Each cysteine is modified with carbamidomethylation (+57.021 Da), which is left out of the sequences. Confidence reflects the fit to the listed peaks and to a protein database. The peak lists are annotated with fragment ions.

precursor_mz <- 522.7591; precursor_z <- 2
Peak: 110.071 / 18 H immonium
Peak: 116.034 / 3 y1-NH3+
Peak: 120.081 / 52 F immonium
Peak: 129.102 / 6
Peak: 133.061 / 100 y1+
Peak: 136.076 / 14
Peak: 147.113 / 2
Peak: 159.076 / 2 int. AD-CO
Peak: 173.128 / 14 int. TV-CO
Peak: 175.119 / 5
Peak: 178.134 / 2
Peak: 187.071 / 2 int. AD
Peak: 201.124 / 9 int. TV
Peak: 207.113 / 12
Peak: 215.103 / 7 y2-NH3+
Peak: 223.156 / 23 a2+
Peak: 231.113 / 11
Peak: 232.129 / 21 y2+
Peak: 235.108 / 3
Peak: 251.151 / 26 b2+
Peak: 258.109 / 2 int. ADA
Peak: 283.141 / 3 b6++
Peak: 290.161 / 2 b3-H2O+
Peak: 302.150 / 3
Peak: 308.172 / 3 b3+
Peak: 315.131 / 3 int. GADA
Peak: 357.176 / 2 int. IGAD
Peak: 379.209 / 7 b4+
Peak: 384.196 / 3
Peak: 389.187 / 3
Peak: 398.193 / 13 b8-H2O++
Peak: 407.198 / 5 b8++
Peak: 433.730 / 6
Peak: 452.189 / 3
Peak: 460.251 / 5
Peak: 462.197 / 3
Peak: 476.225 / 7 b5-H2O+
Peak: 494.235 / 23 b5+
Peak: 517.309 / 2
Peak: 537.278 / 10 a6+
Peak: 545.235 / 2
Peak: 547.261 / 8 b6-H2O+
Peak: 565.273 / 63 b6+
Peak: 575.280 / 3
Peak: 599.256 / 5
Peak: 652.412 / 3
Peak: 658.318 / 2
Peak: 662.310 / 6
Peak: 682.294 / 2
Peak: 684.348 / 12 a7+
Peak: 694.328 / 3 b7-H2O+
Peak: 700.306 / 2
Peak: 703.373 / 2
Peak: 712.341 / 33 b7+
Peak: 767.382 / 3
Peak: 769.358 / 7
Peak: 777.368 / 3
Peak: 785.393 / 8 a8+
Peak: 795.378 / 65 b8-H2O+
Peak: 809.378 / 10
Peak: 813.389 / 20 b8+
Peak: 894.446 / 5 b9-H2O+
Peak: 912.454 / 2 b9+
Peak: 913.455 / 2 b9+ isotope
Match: HIGADAFTVN (99%)
PTMs: none
Termini: one end was not made by the enzyme
Order taken from the database: H1-I2

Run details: Proteins were digested with trypsin. How were the spectra acquired? On Orbitrap Exploris 480, using HCD.